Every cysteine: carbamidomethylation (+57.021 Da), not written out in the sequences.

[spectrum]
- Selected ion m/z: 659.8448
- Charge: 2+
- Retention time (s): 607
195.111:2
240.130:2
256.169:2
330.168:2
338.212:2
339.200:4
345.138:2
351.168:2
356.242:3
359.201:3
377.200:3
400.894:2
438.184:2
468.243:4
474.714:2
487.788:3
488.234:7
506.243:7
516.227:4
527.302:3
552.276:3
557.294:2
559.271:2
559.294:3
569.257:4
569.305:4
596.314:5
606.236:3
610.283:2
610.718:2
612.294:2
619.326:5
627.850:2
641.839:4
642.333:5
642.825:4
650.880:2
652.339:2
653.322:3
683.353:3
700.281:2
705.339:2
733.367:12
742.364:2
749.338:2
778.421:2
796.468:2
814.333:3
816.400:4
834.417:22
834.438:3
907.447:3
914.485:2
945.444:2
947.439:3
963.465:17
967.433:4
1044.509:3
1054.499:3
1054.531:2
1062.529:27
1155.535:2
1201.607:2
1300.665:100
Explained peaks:
y3	377.200
y4	506.243
y5	619.326
y6	733.367
y7	834.417
y8	963.465
y9	1062.529
y4-18	488.234
y7-18	816.400
y8-18	945.444
y9-18	1044.509
b2-17	240.130
b3-18	338.212
b3-17	339.200
b4-17	468.243
b9-17	1054.499
b10-17	1155.535
ETN internal	345.138
Proposed peptides:
1) QKVETNIEETK (firm)
Mods: none
Calculated mass: 1317.6776 Da
Mass error: -1.9 ppm
Share of listed intensity explained: 37%
Bond coverage: 7 of 10
Protein match: Apolipoprotein A-I (LOC113077258, A0A6P6N8U2)
Protein positions: 170-180
Order taken from the database: Q1-K2, E9-K11

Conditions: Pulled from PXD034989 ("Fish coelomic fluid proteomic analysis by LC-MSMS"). Enzyme used for proteolysis: trypsin. Instrument: timsTOF Pro.